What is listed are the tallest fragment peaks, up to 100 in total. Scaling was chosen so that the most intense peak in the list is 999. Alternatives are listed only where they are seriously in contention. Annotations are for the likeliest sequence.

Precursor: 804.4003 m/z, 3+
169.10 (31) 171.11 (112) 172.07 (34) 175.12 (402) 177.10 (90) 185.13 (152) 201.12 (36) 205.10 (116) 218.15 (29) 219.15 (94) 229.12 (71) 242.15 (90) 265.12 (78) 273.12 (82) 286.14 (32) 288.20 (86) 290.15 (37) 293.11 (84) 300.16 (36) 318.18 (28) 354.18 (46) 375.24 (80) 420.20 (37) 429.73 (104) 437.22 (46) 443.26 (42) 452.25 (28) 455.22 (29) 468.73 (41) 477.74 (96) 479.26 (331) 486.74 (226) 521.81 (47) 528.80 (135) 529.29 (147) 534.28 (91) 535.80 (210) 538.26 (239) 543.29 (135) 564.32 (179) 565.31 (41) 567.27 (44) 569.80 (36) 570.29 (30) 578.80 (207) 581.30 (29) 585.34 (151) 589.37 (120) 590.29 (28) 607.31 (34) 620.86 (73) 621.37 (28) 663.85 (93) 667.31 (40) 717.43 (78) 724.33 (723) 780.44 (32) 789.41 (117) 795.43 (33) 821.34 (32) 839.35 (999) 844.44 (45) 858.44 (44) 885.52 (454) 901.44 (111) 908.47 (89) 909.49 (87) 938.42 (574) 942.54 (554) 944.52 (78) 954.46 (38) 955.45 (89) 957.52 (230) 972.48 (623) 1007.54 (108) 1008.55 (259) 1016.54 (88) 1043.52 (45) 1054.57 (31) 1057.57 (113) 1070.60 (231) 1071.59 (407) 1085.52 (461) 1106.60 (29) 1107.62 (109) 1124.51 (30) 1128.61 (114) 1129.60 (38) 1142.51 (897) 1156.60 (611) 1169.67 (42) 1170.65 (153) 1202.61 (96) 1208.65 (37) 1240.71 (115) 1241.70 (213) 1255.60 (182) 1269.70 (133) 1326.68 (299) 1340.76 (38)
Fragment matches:
175.12,y1
290.15,y2
437.22,y3
538.26,y4
667.31,y5
724.33,y6
839.35,y7
938.42,y8
1142.51,y10
1255.60,y11
172.07,b2
273.12,b3
901.44,b8
972.48,b9
486.74,b9++
543.29,b10++
1156.60,b11
578.80,b11++
1269.70,b12
663.85,b13++
844.44,b16++
420.20,y3-NH3
821.34,y7-H2O
1124.51,y10-H2O
954.46,b9-H2O
955.45,b9-NH3
477.74,b9-H2O++
534.28,b10-H2O++
569.80,b11-H2O++
570.29,b11-NH3++
1128.61,a11
171.11,LG internal
177.10,GF-CO internal
185.13,AI internal
205.10,GF internal
242.15,ALG internal
318.18,LGF internal
Peptide: NGTTLREEAIALGFVDGETFDR (confidence 0.99)
Modified residues: none
Elemental formula: C104H163N29O37
Monoisotopic mass: 2410.1765 Da
Bond coverage: 16 of 21
Protein's organism: Paracoccus denitrificans
Order not fixed by the main ion series: N1-G2, T4-E8
Likely co-fragmented peptide: VGAGNTVVELVDAYAK/2 at m/z 803.43, with y2 218.15, y4 452.25, y5 567.27, y8 908.47, y9 1007.54

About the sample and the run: Sample origin: Paracoccus denitrificans PD1222. Experimental condition: strain: PD1222; material: cells; time: mid-exponential phase; extract: SDS lysate, tryptic peptides (SP3). Protein digestion was performed with trypsin. The spectra were recorded on Q Exactive.